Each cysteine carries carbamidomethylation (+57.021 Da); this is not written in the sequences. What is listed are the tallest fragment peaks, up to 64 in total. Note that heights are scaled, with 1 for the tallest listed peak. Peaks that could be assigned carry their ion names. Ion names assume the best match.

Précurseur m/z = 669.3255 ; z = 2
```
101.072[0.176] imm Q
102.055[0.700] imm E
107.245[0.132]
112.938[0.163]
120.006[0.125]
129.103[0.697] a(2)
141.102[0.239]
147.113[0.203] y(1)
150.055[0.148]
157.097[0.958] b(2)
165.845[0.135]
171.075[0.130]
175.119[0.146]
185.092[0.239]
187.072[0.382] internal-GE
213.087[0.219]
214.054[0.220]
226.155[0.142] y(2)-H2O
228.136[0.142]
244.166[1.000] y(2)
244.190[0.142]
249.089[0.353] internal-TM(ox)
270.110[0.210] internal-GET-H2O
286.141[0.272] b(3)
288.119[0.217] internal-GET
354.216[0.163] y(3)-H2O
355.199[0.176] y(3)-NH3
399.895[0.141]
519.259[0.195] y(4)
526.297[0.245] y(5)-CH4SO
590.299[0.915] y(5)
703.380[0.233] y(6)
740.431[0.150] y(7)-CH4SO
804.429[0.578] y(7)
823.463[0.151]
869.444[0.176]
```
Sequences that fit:
1. VGETM(ox)TIAM(ox)QPK (prob. 99%)
Error: -0.2 ppm; Backbone bonds with an ion: 8 of 11; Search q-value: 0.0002; From protein: Cytochrome c1 (qcrC, Q0K6A7); Observed mass: 1336.636 Da

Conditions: The sample was prepared from Cupriavidus necator H16. Sample details: strain: Re2058/pCB113 (derived from H16); material: promoter pull-down eluate from crude protein extract; medium: mineral salts medium with canola oil and urea; treatment: promoter DNA pull-down. Digest: trypsin. MS/MS acquired on Q Exactive HF. Note that fragments of known charge are reported as if singly charged.